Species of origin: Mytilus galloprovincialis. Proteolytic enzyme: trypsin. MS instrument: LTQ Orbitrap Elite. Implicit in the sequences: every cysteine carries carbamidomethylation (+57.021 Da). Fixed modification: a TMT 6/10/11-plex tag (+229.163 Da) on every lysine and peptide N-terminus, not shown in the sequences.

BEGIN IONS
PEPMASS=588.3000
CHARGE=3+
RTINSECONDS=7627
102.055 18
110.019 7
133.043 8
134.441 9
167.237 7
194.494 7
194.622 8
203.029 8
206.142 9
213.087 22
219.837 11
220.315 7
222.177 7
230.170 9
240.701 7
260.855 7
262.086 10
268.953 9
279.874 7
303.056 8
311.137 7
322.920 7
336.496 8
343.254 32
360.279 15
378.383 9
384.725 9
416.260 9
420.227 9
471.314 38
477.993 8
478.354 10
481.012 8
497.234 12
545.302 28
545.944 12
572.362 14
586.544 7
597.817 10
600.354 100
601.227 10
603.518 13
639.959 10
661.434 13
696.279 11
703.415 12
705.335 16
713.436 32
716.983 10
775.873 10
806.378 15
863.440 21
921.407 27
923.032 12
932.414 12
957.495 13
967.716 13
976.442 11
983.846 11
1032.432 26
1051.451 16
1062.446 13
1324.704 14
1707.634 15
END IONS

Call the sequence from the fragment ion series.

Charge 3+ and m/z 588.3000 put the neutral mass of the precursor at 1761.878 Da.

From the C-terminus, the y series, with water plus one proton (19.018) as its origin:
y ion 416.260: +397.242 = residues not identified by this step
y ion 545.302: +129.042 = E
y ion 705.335: +160.033 = C(+57.02)
y ion 806.378: +101.043 = T
y ion 921.407: +115.029 = D
From the last y ion to the intact peptide (MH+): 841.48 = residues not identified by this step

b series (read from the N-terminus; start 1.007, a proton):
b1 343.254: +342.247 = L/I with the terminal +229.16
b2 471.314: +128.060 = Q
b3 600.354: +129.040 = E
b4 713.436: +113.082 = L/I
b6 957.495: +244.059 = possibly D + E (order not shown)

Joining the ladders at b 713.436 and y 921.407: 129.05 = E

From these steps alone: LQELEDTCE(397.242 Da). Leu and Ile weigh the same, so both are written L.

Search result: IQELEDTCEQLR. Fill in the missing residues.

QLR accounts for the 397.242 gap (calc. 397.244).
Its calculated mass is 1761.877 Da, and the precursor gives 1761.878.

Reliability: 0.99
Peak annotations:
E immonium: 102.055
C(cam) immonium: 133.043
whole tag: 230.170
b1: 343.254
y3: 416.260
b2: 471.314
y4: 545.302
a3: 572.362
b3: 600.354
y5: 705.335
b4: 713.436
y6: 806.378
y7: 921.407
b6: 957.495
y8-H2O: 1032.432